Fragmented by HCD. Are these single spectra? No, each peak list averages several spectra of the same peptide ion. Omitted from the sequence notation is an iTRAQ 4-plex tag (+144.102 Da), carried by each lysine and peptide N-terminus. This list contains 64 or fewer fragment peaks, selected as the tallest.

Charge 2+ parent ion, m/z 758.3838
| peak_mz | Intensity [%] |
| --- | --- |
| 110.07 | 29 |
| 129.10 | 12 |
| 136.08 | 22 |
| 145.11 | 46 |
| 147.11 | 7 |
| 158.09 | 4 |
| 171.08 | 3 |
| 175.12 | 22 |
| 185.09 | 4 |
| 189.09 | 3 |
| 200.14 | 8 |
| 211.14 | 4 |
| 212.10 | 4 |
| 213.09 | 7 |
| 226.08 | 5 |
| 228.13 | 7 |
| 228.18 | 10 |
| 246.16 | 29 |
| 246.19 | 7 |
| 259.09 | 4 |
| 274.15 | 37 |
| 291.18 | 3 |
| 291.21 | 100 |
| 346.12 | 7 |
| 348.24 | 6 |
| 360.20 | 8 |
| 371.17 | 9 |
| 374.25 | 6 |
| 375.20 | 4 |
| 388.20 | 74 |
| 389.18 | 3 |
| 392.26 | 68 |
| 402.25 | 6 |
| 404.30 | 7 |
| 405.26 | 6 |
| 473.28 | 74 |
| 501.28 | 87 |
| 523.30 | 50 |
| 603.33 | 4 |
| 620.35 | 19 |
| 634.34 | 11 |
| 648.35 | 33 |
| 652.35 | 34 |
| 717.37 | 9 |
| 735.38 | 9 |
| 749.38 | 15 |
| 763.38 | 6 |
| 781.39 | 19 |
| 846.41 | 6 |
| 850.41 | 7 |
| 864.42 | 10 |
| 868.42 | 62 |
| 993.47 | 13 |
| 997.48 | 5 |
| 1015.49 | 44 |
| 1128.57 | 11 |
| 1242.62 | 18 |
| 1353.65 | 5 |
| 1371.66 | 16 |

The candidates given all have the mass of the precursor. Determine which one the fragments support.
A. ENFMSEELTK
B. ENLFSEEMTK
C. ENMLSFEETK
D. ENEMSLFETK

B - ENLFSEEMTK.

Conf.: secure, 99%
Assignments:
291.21 → y1
392.26 → y2
523.30 → y3
652.35 → y4
781.39 → y5
868.42 → y6
1015.49 → y7
1128.57 → y8
1242.62 → y9
274.15 → b1
388.20 → b2
501.28 → b3
648.35 → b4
735.38 → b5
864.42 → b6
993.47 → b7
374.25 → y2-H2O
634.34 → y4-H2O
763.38 → y5-H2O
850.41 → y6-H2O
997.48 → y7-H2O
371.17 → b2-NH3
717.37 → b5-H2O
846.41 → b6-H2O
246.16 → a1
360.20 → a2
473.28 → a3
620.35 → a4
749.38 → p-H2O(2+)
200.14 → internal NL-CO
228.13 → internal NL
259.09 → internal EE
346.12 → internal SEE
375.20 → internal NLF
145.11 → cleaved tag